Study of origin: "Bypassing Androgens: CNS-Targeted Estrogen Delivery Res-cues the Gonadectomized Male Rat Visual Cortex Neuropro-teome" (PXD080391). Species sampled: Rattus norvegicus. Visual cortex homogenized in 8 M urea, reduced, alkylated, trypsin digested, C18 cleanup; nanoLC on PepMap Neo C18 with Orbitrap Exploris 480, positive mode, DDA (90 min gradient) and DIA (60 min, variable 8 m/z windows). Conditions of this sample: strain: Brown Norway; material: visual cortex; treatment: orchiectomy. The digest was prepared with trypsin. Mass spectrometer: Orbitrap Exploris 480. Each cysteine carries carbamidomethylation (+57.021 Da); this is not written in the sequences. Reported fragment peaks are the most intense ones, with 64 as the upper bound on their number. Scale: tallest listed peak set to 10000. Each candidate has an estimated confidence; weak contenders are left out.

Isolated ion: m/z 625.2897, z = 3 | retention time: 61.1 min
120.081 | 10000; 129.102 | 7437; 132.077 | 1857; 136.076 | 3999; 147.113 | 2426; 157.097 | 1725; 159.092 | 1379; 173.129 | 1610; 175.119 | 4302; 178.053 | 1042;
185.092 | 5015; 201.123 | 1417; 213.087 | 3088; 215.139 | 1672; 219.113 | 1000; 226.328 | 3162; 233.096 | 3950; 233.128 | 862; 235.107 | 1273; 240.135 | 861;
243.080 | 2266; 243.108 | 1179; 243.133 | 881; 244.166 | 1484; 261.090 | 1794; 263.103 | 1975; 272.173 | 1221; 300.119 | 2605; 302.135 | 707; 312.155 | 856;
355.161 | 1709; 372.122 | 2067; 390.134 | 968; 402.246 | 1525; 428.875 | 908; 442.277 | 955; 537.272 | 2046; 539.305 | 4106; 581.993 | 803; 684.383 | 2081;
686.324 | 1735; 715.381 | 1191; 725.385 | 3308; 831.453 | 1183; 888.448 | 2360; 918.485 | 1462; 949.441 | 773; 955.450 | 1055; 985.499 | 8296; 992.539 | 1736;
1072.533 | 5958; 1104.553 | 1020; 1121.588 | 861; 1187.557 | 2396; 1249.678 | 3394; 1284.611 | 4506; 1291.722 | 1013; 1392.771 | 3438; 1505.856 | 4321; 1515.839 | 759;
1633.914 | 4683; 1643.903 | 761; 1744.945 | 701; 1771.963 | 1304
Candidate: EMELSPDSPYWHQVR
Reliability: 99%
Modified residues: none | Elemental formula: C83H120N22O26S | Monoisotopic mass: 1872.8465 Da | Precursor error: +0.4 ppm | Explained intensity: 39% | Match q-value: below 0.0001 | Stretches of unproven order: E1-M2, Q13-V14
Marked peaks: 985.499 y7 | 1072.533 y8 | 1284.611 y10 | 175.119 y1 | 539.305 y4 | 136.076 Imm-Y | 233.096 a2 | 725.385 y5 | 300.119 internal-SPD | 1187.557 y9 | 888.448 y6 | 243.080 b2-18 | 372.122 b3-18 | 261.090 b2 | 686.324 y11^2 | 402.246 y3 | 159.092 Imm-W | 390.134 b3